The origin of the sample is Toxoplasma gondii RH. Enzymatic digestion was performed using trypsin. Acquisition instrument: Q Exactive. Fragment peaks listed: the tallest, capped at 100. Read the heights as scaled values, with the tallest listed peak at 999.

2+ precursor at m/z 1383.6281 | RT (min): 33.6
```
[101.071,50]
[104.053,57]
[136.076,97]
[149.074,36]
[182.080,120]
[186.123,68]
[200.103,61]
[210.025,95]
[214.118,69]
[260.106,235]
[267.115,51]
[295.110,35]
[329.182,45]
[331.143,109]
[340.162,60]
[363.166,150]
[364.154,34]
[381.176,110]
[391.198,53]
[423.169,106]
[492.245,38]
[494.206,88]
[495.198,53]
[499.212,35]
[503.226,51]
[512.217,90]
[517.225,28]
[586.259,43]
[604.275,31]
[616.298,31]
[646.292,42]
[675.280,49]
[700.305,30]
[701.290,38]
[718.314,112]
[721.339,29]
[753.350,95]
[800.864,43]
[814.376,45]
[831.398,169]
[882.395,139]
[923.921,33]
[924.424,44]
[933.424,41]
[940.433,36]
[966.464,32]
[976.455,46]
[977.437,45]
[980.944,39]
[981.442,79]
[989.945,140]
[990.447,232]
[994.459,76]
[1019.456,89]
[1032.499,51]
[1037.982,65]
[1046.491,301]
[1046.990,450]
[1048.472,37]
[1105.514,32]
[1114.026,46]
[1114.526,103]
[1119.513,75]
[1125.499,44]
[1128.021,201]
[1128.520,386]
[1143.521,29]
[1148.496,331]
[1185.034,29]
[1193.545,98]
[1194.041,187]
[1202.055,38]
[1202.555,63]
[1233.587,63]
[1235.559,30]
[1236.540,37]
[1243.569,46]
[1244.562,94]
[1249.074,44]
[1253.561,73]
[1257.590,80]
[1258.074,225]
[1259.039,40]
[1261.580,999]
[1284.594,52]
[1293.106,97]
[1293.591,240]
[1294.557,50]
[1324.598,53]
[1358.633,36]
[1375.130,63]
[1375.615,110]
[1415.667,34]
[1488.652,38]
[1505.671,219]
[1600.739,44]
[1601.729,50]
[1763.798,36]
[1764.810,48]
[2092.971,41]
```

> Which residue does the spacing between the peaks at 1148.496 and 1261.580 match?
They sit 113.084 apart, and that matches leucine or isoleucine (L/I) (residue mass 113.084).

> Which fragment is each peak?
182.080: y(1)+
381.176: y(3)+
512.217: y(4)+
675.280: y(5)+
1505.671: y(13)+
214.118: b(2)+
517.225: b(5)+
616.298: b(6)+
753.350: b(7)+
882.395: b(8)+
1019.456: b(9)+
1148.496: b(10)+
1261.580: b(11)+
1358.633: b(12)+
1415.667: b(13)+
1600.739: b(15)+
800.864: b(15)++
1763.798: b(16)+
989.945: b(18)++
1046.491: b(19)++
1128.021: b(20)++
1193.545: b(21)++
1293.106: b(23)++
363.166: y(3)-H2O+
364.154: y(3)-NH3+
494.206: y(4)-H2O+
495.198: y(4)-NH3+
1488.652: y(13)-NH3+
1601.729: y(14)-NH3+
499.212: b(5)-H2O+
1243.569: b(11)-H2O+
1244.562: b(11)-NH3+
923.921: b(17)-H2O++
924.424: b(17)-NH3++
980.944: b(18)-H2O++
981.442: b(18)-NH3++
1037.982: b(19)-NH3++
1119.513: b(20)-NH3++
1185.034: b(21)-NH3++
186.123: a(2)+
1233.587: a(11)+
1375.130: parent-NH3++
200.103: int. QA
260.106: int. MQ
267.115: int. YM-CO
295.110: int. YM
329.182: int. TNL
331.143: int. MQA
340.162: int. PGGQ
391.198: int. NLY
423.169: int. YMQ
492.245: int. YTNL
503.226: int. PGGQY
604.275: int. PGGQYT
101.071: Imm-Q
104.053: Imm-M
136.076: Imm-Y
990.447: b(18)++ 13C
1046.990: b(19)++ 13C
1128.520: b(20)++ 13C
1194.041: b(21)++ 13C
1764.810: b(16)+ 13C

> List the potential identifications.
{"NVSSEVHEHEIPGGQYTNLYMQAY": "99%"}